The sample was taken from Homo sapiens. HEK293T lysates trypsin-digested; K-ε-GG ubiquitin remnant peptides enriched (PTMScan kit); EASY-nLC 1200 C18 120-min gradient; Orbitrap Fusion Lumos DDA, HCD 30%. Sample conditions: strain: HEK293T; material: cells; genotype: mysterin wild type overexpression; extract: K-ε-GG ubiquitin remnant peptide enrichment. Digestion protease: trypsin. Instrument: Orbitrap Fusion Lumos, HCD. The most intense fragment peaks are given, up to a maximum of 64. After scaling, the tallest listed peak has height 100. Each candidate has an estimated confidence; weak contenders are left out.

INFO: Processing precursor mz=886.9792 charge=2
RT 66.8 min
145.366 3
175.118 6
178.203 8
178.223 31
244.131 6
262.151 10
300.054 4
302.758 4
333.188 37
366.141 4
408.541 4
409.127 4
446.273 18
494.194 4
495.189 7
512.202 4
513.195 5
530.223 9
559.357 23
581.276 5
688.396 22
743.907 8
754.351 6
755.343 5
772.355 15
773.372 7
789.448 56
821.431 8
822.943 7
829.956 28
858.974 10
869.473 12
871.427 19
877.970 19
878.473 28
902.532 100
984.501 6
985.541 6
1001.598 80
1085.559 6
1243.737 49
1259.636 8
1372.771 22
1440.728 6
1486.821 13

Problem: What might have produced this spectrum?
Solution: GAGTNEK[GG]VLTEIIASR (confidence 0.99)

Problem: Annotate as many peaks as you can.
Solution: 175.118 is y1, 262.151 is y2, 333.188 is y3, 446.273 is y4, 559.357 is y5, 688.396 is y6, 789.448 is y7, 902.532 is y8, 1001.598 is y9, 1243.737 is y10, 1372.771 is y11, 1486.821 is y12, 743.907 is y12^2+, 822.943 is y14^2+, 530.223 is b6, 772.355 is b7, 871.427 is b8, 984.501 is b9, 1085.559 is b10, 512.202 is b6-18, 513.195 is b6-17, 754.351 is b7-18, 755.343 is b7-17, 877.970 is parent-18^2+, 878.473 is parent-17^2+

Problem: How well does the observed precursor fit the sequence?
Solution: Compared with the calculated m/z (886.9787), the error amounts to +0.6 ppm.

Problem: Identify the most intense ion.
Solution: m/z 902.532 is identified as y8, representing the last 8 residues (LTEIIASR), charge 1+.

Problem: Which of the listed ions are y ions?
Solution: y1, y2, y3, y4, y5, y6, y7, y8, y9, y10, y11, y12 and y14.